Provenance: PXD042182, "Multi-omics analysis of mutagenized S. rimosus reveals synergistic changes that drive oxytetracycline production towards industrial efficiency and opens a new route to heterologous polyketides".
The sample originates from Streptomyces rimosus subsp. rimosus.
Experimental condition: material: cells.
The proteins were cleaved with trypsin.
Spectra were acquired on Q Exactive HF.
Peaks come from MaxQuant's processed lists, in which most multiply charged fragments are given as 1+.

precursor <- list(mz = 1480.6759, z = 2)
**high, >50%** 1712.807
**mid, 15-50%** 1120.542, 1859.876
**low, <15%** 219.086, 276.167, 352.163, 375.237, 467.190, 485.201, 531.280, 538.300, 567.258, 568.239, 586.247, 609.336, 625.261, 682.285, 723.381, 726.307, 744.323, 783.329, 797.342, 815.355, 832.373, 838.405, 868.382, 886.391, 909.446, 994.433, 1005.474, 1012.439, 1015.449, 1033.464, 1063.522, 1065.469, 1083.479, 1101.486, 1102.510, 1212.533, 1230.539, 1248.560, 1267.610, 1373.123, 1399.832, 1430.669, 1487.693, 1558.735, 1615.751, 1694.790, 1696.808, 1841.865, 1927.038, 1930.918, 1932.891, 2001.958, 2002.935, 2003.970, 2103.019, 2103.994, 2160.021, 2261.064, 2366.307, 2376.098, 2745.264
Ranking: {"GGTPGGGTDTGTAAFPGAGYFGPGADNAYVTR": "99%"}
Mods: none
Elemental formula: C129H186N36O45
Monoisotopic mass: 2959.3373 Da
Protein's organism: Streptomyces rimosus
Cleavage: one end was not made by the enzyme
Order not shown by the fragments: G1-T3, P4-T8, P23-G24, T31-R32
What each peak is:
ion	m/z
y17	1712.807
y18	1859.876
y11	1120.542
y19	1930.918
y14	1487.693
y6	723.381
y12	1267.610
y10	1063.522
internal PGGGTD	485.201
b15-H2O	1230.539
y22	2160.021
y16	1615.751
y23	2261.064
b14-H2O	1083.479
y20	2001.958
y17-H2O	1694.790
y29	2745.264
b15	1248.560
y15	1558.735
y7	838.405
y2	276.167
y3	375.237
y13	1430.669
y4	538.300
b14	1101.486
b10-H2O	783.329
y29²⁺	1373.123
y24	2376.098
y18-H2O	1841.865
y21	2103.019
y5	609.336
b13-H2O	1012.439
y8	909.446
b9-H2O	682.285
b5-H2O	352.163
b8-H2O	567.258